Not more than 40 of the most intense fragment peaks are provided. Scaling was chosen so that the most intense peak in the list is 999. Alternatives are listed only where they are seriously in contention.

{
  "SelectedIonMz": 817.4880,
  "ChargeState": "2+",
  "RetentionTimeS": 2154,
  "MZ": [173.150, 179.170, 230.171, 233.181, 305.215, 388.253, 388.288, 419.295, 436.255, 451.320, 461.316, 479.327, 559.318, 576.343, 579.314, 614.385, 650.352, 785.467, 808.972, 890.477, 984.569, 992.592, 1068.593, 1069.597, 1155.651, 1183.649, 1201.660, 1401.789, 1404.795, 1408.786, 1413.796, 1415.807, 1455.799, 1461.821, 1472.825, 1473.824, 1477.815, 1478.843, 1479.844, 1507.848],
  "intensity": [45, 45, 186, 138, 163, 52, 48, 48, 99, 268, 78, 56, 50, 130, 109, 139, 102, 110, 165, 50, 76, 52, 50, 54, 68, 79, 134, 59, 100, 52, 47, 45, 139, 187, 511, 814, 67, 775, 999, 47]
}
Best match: (tmtpro)-RDIMSIYK(tmtpro) [near certain]
Precursor error: +5.9 ppm | Share of listed intensity explained: 19% | From protein: Ubiquitin-conjugating enzyme E2 Z (UBE2Z, Q9H832) | Position in protein: 106-113 | Species: Homo sapiens | Neutral mass: 1632.961 Da
Ion assignments:
305.215,cleaved tag
451.320,y1
461.316,b1
559.318,b2-17
576.343,b2
614.385,y2
808.972,precursor-17^2+
890.477,b5-17
1155.651,y7-18
1183.649,b7

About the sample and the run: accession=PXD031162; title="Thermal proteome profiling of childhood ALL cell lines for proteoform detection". Biological source: Homo sapiens. Conditions of this sample: material: cells; health: childhood B cell precursor acute lymphoblastic leukemia; extract: soluble protein after heat treatment; fraction: 56. The enzyme used for digestion was trypsin. Spectra were recorded on Q Exactive HF using HCD fragmentation.